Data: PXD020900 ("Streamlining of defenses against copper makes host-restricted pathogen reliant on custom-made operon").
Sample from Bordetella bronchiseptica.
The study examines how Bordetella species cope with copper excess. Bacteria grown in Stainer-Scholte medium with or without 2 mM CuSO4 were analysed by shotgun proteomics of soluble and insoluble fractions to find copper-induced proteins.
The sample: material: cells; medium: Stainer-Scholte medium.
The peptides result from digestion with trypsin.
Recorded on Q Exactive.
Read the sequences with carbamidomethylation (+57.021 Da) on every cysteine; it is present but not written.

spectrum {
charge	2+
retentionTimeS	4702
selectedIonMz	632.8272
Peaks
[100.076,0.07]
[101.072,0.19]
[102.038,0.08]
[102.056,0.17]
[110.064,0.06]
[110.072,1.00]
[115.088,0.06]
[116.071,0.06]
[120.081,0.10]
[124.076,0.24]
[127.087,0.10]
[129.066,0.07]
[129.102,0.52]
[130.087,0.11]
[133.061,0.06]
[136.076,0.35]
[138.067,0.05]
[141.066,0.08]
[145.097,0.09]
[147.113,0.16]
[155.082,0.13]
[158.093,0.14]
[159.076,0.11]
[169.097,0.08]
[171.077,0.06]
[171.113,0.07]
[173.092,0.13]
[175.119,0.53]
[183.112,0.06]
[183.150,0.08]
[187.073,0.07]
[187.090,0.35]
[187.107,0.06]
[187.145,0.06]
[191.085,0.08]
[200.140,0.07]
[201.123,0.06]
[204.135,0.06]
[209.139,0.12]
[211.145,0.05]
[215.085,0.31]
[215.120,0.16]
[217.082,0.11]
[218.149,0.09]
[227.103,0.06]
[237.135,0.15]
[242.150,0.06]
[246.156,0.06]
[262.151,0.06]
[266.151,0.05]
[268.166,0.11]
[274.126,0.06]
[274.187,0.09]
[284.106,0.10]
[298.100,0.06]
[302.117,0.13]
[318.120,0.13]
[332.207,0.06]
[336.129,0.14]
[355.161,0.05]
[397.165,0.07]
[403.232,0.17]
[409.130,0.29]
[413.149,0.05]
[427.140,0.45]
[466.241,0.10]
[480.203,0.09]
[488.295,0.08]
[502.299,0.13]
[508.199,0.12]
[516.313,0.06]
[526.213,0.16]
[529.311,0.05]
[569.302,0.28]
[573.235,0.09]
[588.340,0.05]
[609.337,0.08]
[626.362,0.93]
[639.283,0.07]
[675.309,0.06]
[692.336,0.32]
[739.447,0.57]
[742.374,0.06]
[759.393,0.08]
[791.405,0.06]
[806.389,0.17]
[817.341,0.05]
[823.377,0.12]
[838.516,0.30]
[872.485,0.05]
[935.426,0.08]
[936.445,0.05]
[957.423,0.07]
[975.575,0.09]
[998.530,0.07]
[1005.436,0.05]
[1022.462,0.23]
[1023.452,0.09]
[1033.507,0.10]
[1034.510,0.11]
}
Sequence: ECHVLPPAVSR
Confidence: near certain, 99%
PTMs: only the fixed ones
Elemental formula: C54H89N17O16S
Calculated monoisotopic mass: 1263.6394 Da
Bond coverage: 7 of 10
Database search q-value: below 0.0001
Protein: 23S rRNA (uracil(1939)-C(5))-methyltransferase RlmD (rlmD, Q7WI42)
Residues: 154-164
Species: Bordetella bronchiseptica
Measured neutral mass: 1263.640 Da
Ions assigned: 102.056 a1, 110.072 Imm-H, 158.093 y1-NH3, 175.119 y1, 262.151 y2, 266.151 internal PPA, 268.166 internal PAV, 397.165 internal CHV, 409.130 b3-H2O, 427.140 b3, 488.295 y9^2+, 508.199 b4-H2O, 526.213 b4, 529.311 y5, 609.337 y6-NH3, 626.362 y6, 739.447 y7, 838.516 y8, 975.575 y9